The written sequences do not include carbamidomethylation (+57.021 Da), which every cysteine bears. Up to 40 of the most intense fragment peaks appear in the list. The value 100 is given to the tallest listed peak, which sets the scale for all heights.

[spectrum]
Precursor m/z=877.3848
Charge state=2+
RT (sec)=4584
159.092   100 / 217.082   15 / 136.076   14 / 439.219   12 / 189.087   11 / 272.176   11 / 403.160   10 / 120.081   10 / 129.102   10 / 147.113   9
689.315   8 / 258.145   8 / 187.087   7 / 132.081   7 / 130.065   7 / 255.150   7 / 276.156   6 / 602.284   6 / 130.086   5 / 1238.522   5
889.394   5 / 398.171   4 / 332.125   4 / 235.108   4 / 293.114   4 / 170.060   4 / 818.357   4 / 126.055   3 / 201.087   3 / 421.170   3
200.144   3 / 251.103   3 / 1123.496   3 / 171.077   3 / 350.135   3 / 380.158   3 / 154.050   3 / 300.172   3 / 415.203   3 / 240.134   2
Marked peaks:
immonium F	120.081
y1-H2O	129.102
y1-NH3	130.086
immonium Y	136.076
y1	147.113
immonium W	159.092
a2	189.087
int. AE	201.087
b2	217.082
int. SF	235.108
int. SY	251.103
y2-H2O	258.145
int. WL-CO	272.176
y2	276.156
int. YE	293.114
int. WL	300.172
int. DSF-H2O	332.125
int. DSF	350.135
b3	403.160
int. DSFA	421.170
y3	439.219
y4	602.284
y5	689.315
y6	818.357
y7	889.394
y9	1123.496
y10	1238.522
Sequence: SEWLDSFAESYYEK
Assignment confidence: 99%
Could also be: none in contention
Mods: none
Chemical formula: C81H108N16O28
Intensity explained: 83%
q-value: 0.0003
Protein match: Phosphate acetyltransferase (pta, Q73RP3)
Location: 75-88
Protein's organism: Treponema denticola
Order not shown by the fragments: S1-E2, S6-F7

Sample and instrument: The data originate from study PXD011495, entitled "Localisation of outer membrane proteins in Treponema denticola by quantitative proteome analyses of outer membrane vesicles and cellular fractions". The sample derives from Treponema denticola ATCC 35405. Sample details: strain: ATCC 35405. The sample was digested using trypsin. Fragmentation was carried out by HCD, with Q Exactive as the instrument.